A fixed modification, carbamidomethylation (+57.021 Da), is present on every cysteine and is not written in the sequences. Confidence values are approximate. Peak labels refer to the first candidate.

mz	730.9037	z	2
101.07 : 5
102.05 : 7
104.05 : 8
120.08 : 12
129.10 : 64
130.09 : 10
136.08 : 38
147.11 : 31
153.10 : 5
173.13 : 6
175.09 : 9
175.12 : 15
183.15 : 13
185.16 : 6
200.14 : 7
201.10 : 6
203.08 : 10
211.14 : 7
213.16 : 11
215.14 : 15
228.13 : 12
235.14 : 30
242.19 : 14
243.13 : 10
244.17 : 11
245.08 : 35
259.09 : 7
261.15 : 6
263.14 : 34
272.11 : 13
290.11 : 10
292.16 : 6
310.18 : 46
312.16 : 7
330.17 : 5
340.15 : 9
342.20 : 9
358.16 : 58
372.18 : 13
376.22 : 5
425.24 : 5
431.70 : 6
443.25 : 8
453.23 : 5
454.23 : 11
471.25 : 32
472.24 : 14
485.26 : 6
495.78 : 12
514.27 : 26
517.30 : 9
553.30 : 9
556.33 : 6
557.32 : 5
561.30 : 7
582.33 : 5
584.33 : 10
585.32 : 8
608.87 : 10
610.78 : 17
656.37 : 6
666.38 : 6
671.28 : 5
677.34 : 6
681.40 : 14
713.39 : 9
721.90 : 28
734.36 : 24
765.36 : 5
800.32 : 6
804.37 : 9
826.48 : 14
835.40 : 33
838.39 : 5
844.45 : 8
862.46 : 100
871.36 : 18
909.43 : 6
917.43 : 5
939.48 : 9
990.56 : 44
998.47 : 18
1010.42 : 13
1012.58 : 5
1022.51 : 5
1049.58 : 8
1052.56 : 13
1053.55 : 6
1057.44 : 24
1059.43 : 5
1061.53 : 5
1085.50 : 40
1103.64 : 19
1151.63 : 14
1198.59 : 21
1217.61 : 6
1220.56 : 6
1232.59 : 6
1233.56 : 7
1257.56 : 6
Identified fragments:
mz,ion
147.11,y1
310.18,y2
862.46,y7
990.56,y8
495.78,y8(2+)
1103.64,y9
608.87,y10(2+)
666.38,y11(2+)
245.08,b2
358.16,b3
471.25,b4
939.48,b8
1052.56,b9
1151.63,b10
129.10,y1-H2O
130.09,y1-NH3
292.16,y2-H2O
844.45,y7-H2O
340.15,b3-H2O
453.23,b4-H2O
102.05,a1
330.17,a3
443.25,a4
721.90,p-H2O(2+)
342.20,int(DII)
376.22,int(LVY)
454.23,int(PENL)
553.30,int(PENLV)
136.08,imm(Y)
Possible peptides:
1. EDIIKPENLVYK | 99%
Molecular formula: C67H109N15O21 | Monoisotopic mass: 1459.7922 Da | Explained intensity: 46% | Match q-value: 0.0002 | Measured neutral mass: 1459.793 Da | Residues whose order the peaks leave open: P6-N8

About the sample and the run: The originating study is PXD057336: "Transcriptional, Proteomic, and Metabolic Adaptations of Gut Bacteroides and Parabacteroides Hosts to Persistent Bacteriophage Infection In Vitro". The enzyme used for digestion was trypsin. Instrument: Orbitrap Exploris 480; fragmentation: HCD.